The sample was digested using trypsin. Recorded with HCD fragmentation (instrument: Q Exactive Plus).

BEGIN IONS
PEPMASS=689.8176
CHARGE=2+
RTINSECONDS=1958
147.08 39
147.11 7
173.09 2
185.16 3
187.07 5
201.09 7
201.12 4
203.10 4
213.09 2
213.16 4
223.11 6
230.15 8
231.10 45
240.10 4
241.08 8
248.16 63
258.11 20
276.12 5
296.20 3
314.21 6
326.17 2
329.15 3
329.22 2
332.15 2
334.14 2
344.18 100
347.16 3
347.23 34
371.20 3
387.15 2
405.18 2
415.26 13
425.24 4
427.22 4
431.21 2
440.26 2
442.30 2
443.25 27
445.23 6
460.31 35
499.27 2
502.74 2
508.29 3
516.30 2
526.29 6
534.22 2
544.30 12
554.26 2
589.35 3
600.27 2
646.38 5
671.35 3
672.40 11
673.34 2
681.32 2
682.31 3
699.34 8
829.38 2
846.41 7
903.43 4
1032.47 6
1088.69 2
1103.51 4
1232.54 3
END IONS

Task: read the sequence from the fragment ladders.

Precursor (2+) at m/z 689.8176: neutral mass 1377.621 Da.

y series, C-terminal end first, starting from the mass of water plus a proton (19.018):
y1 147.08: +128.06 = Q
y2 276.12: +129.04 = E
y3 347.16: +71.04 = A
From the last y ion to the whole peptide (MH+): 1031.47 = unidentified residues

b series, reading in from the N-terminus, initial value a proton (1.007):
b 371.20: +370.19 = unidentified residues
b 600.27: +229.07 = a gap (could be D + N, in either order)
b 699.34: +99.07 = V
b 846.41: +147.07 = F
b 903.43: +57.02 = G
b 1032.47: +129.04 = E
b 1103.51: +71.04 = A
b 1232.54: +129.03 = E
Last b -> MH+ - H2O (whole peptide): 128.08 = Q

So far the sequence reads [gap 370.19][gap 229.07]VFGEAEQ, with masses in place of the unread parts.

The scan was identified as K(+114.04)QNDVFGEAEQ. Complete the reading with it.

K(+114.04)Q weighs 370.196, for the gap of 370.19.
ND weighs 229.070, for the gap of 229.07.
The whole peptide comes to 1377.616 Da, against 1377.621 measured.

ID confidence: firm
Ions assigned: 147.08 = y1 | 258.11 = y2-H2O | 276.12 = y2 | 329.15 = y3-H2O | 347.16 = y3 | 371.20 = b2 | 600.27 = b4 | 671.35 = a5 | 681.32 = b5-H2O | 682.31 = b5-NH3 | 699.34 = b5 | 829.38 = b6-NH3 | 846.41 = b6 | 903.43 = b7 | 1032.47 = b8 | 1103.51 = b9 | 1232.54 = b10